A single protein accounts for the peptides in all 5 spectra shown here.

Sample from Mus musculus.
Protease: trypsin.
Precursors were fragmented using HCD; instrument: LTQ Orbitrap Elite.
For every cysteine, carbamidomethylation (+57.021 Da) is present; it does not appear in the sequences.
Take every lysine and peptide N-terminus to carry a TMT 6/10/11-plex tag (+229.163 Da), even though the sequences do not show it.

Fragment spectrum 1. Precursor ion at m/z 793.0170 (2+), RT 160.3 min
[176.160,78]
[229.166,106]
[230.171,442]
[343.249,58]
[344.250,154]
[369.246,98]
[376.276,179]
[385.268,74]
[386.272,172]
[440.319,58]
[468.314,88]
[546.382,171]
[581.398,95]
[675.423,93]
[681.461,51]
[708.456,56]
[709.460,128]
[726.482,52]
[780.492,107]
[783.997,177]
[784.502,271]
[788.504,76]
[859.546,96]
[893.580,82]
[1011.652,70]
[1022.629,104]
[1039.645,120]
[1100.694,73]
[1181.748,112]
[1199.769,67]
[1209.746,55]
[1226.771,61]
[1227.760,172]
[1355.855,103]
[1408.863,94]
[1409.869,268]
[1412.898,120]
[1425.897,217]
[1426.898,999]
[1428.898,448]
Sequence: RVLQALEGLK
ID confidence: 99%
What each peak is: {"y1": 376.276, "y3": 546.382, "y4": 675.423, "y5": 788.504, "y6": 859.546, "y8": 1100.694, "y9": 1199.769, "b1": 386.272, "b4": 726.482, "b7": 1039.645, "b9": 1209.746, "y9-H2O": 1181.748, "b2-NH3": 468.314, "b3-NH3": 581.398, "b4-NH3": 709.460, "b5-NH3": 780.492, "b6-NH3": 893.580, "b7-NH3": 1022.629, "a7": 1011.652, "prec-NH3++": 784.502, "tag ion": 230.171}

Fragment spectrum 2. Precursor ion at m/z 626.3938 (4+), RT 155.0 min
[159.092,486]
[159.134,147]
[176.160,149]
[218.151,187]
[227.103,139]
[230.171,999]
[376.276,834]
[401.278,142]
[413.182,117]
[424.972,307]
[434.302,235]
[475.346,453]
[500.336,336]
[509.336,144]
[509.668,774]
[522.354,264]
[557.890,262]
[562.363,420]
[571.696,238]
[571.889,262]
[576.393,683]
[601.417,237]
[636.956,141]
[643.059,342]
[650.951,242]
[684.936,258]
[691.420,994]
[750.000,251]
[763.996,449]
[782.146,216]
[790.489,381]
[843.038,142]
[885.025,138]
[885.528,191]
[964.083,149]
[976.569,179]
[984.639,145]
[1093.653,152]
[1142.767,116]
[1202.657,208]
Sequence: SGKLKVPEWVDTVK
ID confidence: 99%
What each peak is: {"y1": 376.276, "y2": 475.346, "y3": 576.393, "y4": 691.420, "y5": 790.489, "y6": 976.569, "y8": 1202.657, "b5++": 601.417, "b5+++": 401.278, "b6++": 650.951, "b6+++": 434.302, "b8++": 763.996, "b8+++": 509.668, "b9+++": 571.696, "b11++": 964.083, "b11+++": 643.059, "internal-PE": 227.103, "internal-PEW": 413.182, "immonium W": 159.092, "tag ion": 230.171}

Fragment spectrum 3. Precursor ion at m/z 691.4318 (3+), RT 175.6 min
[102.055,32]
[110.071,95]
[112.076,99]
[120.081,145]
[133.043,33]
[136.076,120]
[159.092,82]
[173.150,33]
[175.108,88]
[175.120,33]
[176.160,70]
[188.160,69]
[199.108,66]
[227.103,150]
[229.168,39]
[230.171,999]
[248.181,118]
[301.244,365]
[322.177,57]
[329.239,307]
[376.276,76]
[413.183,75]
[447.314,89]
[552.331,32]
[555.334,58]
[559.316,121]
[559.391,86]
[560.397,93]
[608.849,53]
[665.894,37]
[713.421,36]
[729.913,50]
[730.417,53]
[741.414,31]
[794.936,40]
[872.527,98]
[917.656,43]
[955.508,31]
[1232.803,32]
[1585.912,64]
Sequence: VPEWVDTVKLAK
ID confidence: 99%
What each peak is: {"y1": 376.276, "y2": 447.314, "y3": 560.397, "y4": 917.656, "y6++": 559.391, "y7": 1232.803, "y11++": 872.527, "b1": 329.239, "b3": 555.334, "b4": 741.414, "b6": 955.508, "a1": 301.244, "a4": 713.421, "internal-PEW": 413.183, "immonium E": 102.055, "immonium W": 159.092, "tag ion": 230.171}

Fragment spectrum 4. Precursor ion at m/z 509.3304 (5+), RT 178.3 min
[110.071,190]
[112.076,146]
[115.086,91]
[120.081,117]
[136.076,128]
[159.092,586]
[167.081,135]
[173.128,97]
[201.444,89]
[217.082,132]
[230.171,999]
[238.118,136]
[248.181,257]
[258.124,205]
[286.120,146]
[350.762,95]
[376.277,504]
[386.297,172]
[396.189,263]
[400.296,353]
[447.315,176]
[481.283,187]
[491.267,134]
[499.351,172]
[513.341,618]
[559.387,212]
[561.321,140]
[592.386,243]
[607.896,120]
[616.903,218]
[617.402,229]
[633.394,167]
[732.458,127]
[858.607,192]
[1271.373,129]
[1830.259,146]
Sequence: LKVPEWVDTVKLAK
ID confidence: 99%
What each peak is: {"y1": 376.277, "y2": 447.315, "y6++": 559.387, "y7++": 616.903, "b2++": 350.762, "b3++": 400.296, "b5++": 513.341, "y7-H2O++": 607.896, "immonium W": 159.092, "tag ion": 230.171, "y7++ iso1": 617.402}

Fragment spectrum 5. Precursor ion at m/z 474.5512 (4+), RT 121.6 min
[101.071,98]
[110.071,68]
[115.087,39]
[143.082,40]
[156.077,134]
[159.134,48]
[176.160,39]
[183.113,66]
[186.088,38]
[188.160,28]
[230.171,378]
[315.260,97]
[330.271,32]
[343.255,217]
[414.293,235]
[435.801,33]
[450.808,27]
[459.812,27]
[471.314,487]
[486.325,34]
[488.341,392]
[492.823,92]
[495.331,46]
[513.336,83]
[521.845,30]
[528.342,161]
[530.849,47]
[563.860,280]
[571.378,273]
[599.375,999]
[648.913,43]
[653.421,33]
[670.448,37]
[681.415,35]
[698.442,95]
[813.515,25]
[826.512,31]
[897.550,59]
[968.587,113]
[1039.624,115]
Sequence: IAGQVAAANKKH
ID confidence: 99%
What each peak is: {"y1": 156.077, "y2": 513.336, "y3++": 435.801, "y4++": 492.823, "y5++": 528.342, "y6++": 563.860, "y8++": 648.913, "b1": 343.255, "b2": 414.293, "b3": 471.314, "b4": 599.375, "b5": 698.442, "b5-NH3": 681.415, "a1": 315.260, "a4": 571.378, "a5": 670.448, "internal-AA-CO": 115.087, "internal-AA": 143.082, "internal-GQ": 186.088, "immonium Q": 101.071, "immonium H": 110.071, "tag ion": 230.171}

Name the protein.
Small ribosomal subunit protein eS19 (Rps19, Q9CZX8).

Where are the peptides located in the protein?
SGKLKVPEWVDTVK (25-38), LKVPEWVDTVKLAK (28-41), VPEWVDTVKLAK (30-41), RVLQALEGLK (102-111), IAGQVAAANKKH (134-145).

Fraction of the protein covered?
covered=39; length=145 residues; coverage=27%